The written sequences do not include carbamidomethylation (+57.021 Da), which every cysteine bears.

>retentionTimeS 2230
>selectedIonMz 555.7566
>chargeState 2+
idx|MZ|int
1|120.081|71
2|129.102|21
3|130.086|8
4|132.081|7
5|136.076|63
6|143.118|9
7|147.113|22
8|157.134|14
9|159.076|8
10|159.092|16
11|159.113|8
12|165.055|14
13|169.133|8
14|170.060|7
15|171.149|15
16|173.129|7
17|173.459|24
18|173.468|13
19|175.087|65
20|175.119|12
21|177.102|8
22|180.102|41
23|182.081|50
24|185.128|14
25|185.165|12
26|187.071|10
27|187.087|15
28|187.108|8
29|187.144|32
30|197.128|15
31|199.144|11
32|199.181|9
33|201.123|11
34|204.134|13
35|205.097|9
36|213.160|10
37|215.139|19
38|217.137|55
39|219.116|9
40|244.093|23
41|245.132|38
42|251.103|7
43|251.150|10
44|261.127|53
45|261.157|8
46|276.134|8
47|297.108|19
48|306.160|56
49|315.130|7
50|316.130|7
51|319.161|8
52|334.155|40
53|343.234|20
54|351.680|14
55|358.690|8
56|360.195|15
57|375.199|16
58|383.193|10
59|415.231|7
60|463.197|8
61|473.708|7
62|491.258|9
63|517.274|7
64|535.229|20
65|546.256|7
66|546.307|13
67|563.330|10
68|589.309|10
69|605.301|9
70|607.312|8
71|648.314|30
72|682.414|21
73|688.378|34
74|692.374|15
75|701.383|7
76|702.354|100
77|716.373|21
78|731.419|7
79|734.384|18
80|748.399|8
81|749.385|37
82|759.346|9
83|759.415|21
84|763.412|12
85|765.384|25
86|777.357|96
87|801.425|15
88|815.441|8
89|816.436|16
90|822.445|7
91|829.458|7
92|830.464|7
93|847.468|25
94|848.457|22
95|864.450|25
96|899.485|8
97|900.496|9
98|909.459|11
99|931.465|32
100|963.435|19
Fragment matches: 147.113 is y1 +K, 204.134 is y2 +G, 261.157 is y3 +G, 375.199 is y4 +N, 535.229 is y5 +C, 648.314 is y6 +L, 777.357 is y7 +E, 963.435 is y8 +W, 334.155 is b2 +FW, 463.197 is b3 +E, 129.102 is y1-H2O, 130.086 is y1-NH3, 187.108 is y2-NH3, 759.346 is y7-H2O, 473.708 is y8-NH3 2+, 306.160 is a2, 120.081 is imm F, 159.092 is imm W
Match: FWELCNGGK
Match confidence: very high
PTMs: only the fixed ones | Chemical formula: C50H71N13O14S | Theoretical neutral mass: 1109.4964 Da | Precursor error: +2.0 ppm | Explained intensity: 24% | Bonds covered: 8 of 8 | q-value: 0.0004 | Precursor neutral mass: 1109.499 Da | Order not shown by the fragments: none

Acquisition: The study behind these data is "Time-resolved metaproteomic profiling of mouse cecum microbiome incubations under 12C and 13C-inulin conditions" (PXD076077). Proteins were subjected to digestion with trypsin. These are HCD spectra acquired on Orbitrap Fusion.